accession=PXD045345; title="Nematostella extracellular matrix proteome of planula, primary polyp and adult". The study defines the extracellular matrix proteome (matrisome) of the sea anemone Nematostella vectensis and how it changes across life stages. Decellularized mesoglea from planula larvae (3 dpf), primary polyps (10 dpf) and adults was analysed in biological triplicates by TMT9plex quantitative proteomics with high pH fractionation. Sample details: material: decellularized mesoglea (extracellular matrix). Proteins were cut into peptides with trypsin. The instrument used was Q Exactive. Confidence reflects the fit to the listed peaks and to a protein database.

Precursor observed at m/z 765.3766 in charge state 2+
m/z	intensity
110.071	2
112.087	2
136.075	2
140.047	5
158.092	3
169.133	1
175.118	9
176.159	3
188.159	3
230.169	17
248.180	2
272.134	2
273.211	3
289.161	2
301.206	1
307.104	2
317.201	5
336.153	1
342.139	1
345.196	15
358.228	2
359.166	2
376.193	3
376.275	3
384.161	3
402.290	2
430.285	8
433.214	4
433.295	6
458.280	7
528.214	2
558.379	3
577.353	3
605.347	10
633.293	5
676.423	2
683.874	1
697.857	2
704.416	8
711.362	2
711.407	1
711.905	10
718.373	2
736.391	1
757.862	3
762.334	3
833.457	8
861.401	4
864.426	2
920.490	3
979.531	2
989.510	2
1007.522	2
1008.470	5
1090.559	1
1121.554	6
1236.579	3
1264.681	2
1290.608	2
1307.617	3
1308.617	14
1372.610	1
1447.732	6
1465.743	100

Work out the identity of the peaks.
175.118 (y1); 289.161 (y2); 376.193 (y3); 345.196 (b1); 458.280 (b2); 605.347 (b3); 704.416 (b4); 833.457 (b5); 920.490 (b6); 1007.522 (b7); 158.092 (y1-NH3); 272.134 (y2-NH3); 359.166 (y3-NH3); 633.293 (y6-CH4SO); 762.334 (y7-CH4SO); 861.401 (y8-CH4SO); 1008.470 (y9-CH4SO); 1121.554 (y10-CH4SO); 989.510 (b7-H2O); 1090.559 (b8-CH4SO); 317.201 (a1); 430.285 (a2); 577.353 (a3); 676.423 (a4); 979.531 (a7); 112.087 (imm R-NH3); 230.169 (intact tag)

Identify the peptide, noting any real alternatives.
[TMT6plex]-DLFVESSM[Oxidation]SNR
P(correct): 0.99
Competing matches: nothing close

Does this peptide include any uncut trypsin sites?
None present.

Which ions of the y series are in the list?
y1, y2 and y3.

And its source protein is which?
EF-hand domain-containing protein (NEMVEDRAFT_v1g160849, A7RN85), residues 150 to 160.

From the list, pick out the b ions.
b1, b2, b3, b4, b5, b6 and b7.